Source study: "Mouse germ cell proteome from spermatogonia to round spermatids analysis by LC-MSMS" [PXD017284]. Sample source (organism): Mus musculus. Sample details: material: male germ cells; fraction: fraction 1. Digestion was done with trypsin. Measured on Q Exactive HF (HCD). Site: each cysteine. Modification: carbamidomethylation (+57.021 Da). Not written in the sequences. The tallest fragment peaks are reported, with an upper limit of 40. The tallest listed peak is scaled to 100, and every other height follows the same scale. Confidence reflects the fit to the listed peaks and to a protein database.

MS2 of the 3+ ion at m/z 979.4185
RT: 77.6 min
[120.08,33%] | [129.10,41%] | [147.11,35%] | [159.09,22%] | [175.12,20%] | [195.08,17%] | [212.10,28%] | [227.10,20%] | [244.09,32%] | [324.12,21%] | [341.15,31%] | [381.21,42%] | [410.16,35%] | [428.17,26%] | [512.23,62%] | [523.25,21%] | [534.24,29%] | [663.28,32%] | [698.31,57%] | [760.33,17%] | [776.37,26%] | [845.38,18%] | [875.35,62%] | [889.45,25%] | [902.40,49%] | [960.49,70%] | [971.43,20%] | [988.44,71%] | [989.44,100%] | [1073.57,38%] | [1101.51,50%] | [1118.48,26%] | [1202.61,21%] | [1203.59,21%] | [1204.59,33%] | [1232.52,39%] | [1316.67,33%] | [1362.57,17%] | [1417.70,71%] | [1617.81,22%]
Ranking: unassigned